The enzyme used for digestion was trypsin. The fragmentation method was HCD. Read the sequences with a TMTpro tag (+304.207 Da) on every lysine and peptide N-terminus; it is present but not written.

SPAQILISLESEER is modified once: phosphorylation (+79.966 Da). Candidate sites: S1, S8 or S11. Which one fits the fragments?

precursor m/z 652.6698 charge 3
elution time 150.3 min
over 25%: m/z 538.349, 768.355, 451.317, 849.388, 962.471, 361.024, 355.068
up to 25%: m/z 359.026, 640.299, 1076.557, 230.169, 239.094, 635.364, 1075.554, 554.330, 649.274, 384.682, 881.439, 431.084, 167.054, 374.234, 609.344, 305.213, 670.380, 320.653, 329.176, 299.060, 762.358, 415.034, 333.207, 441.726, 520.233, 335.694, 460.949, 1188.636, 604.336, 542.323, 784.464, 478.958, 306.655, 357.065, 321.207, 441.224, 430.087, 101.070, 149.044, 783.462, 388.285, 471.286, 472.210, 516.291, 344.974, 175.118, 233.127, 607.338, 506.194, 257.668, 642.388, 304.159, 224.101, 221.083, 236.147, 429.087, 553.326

The site turns out to be S1: S(ph)PAQILISLESEER. A modification at S1 accounts for b4 at 768.355, y7 at 849.388 and y8 at 962.471, whereas one at S8 does not. With the modification on S1 there is a fit to b4 at 768.355, y7 at 849.388 and y8 at 962.471; with it on S11 there is not.

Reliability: confident
Peak annotations: 768.355 b4, 849.388 y7, 962.471 y8, 640.299 b3, 1076.557 y9 13C, 1075.554 y9, 649.274 y5, 881.439 b5, 305.213 cleaved tag, 670.380 b4-H3PO4, 762.358 y6, 520.233 y4, 1188.636 y10, 542.323 b3-H3PO4, 101.070 imm(Q), 783.462 b5-H3PO4, 471.286 b2-H3PO4, 472.210 b1, 175.118 y1, 304.159 y2